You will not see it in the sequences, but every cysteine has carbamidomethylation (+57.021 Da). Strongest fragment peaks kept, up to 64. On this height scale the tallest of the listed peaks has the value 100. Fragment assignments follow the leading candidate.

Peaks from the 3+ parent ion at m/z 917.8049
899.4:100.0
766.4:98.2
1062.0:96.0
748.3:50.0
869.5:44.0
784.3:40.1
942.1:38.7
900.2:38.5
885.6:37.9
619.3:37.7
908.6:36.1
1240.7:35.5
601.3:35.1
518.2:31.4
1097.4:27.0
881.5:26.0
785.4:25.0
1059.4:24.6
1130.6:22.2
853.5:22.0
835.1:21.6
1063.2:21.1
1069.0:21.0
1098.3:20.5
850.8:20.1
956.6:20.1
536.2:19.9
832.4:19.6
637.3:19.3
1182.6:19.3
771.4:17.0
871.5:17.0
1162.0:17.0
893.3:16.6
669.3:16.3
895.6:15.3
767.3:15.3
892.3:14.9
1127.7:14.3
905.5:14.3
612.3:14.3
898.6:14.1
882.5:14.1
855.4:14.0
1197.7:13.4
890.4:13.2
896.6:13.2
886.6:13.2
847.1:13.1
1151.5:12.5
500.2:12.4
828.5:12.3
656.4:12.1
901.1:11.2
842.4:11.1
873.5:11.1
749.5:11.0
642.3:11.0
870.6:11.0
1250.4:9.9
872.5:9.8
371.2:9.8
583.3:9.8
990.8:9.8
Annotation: y3 (371.2), y4 (500.2), b16^2 (847.1), y7-H2O (853.5), b8 (869.5), b8 13C (870.6), y7 (871.5), y7 13C (872.5), y24^3 (885.6), b17^2 (890.4), y16^2 (898.6), y17^2 (942.1), b9 (956.6), y9 (1059.4), y10 (1130.6), b11 (1182.6), b23^2 (1240.7)
Peptide matches: {"PLNKMTAISPEPQTLASTEQNEVPR": 0.90}
Modifications: none
Calculated monoisotopic mass: 2750.3909 Da
Cleavage: one end was not made by the enzyme
Order not fixed by the main ion series: L2-I8, P10-E11, P12-L15, E19-N21, P24-R25

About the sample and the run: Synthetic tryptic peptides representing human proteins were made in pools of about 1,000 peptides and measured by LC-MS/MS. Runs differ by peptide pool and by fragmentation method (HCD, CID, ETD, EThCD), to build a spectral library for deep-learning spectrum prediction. Sample conditions: run type: standard; material: synthetic tryptic peptide pool. Note that the data were acquired on Orbitrap Fusion ETD with CID fragmentation. Expect fragment mass errors of up to 0.5 m/z. Source: synthetic peptides.